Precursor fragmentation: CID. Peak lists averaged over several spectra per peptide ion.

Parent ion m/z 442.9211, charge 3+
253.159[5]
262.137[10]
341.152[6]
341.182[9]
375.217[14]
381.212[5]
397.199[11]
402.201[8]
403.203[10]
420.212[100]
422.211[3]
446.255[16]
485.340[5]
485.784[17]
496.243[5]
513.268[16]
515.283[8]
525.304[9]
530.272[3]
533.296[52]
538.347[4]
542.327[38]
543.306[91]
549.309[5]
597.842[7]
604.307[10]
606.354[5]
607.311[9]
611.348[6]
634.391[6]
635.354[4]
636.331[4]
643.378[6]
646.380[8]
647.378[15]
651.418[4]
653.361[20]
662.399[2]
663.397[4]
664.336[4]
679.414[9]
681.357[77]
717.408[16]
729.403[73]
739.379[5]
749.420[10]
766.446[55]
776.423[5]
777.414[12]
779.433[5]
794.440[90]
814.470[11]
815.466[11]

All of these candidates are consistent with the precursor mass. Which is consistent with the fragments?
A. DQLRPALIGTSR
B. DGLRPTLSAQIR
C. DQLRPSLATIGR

A.

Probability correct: 0.99
Ion assignments: b6^2+ = 341.182, y4-H2O = 402.201, y4 = 420.212, y9^2+ = 485.784, b4-NH3 = 496.243, b4 = 513.268, y5-H2O = 515.283, y5 = 533.296, y10^2+ = 542.327, y11-NH3^2+ = 597.842, y11^2+ = 606.354, y6 = 646.380, a6 = 653.361, b6-NH3 = 664.336, b6 = 681.357, y7 = 717.408, a7 = 766.446, b7-H2O = 776.423, b7-NH3 = 777.414, b7 = 794.440, y8 = 814.470, y8 iso1 = 815.466